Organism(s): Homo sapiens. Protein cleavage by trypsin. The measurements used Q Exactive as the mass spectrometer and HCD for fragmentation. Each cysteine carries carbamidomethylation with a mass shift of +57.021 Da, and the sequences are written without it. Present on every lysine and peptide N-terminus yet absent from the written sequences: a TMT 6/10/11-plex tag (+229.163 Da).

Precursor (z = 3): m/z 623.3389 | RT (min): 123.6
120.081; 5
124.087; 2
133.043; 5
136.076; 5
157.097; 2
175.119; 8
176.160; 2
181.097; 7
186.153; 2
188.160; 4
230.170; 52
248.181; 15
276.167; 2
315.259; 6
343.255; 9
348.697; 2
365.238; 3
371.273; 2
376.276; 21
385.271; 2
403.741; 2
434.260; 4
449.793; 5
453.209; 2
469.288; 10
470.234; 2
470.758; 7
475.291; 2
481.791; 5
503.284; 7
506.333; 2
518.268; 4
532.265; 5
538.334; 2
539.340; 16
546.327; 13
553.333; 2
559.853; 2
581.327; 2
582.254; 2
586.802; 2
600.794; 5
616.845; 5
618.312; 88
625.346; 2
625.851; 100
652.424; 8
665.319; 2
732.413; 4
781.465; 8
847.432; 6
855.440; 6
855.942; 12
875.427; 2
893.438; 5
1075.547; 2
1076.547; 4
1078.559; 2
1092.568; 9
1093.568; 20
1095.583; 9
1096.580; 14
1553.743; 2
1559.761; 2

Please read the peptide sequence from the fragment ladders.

The precursor's neutral mass is 1866.995 Da, given m/z 623.3389 and charge 3+.

y ions, from the C-terminus, starting at water plus a proton (19.018):
y1 376.276: +357.258 = K(+229.16)
y2 539.340: +163.064 = Y
y3 652.424: +113.084 = L/I
y4 781.465: +129.041 = E
The whole peptide (MH+) lies 1086.54 above the last y ion, matching a gap of unknown composition

b ions, from the N-terminus, starting at a proton (1.007):
b1 343.255: +342.248 = L/I with the terminal +229.16
b2 503.284: +160.029 = C(+57.02)
b3 618.312: +115.028 = D

Across the two ladders, b 618.312 to the complement of y 781.465: 469.23 = a gap of unknown composition

From these steps alone: LCD<gap 469.23>ELYK. L = Leu or Ile.

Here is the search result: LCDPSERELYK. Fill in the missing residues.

PSER weighs 469.228, for the gap of 469.23.
Total: 1866.992 Da calculated, 1866.995 Da from the precursor.

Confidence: near certain, 99%
Peak assignments:
133.04	immonium C(cam)
136.08	immonium Y
230.17	tag ion
315.26	a1+
343.26	b1+
376.28	y1+
469.29	y5++
470.23	int PSER
475.29	a2+
503.28	b2+
539.34	y2+
616.85	y8-H2O++
618.31	b3+
625.85	y8++
652.42	y3+
781.47	y4+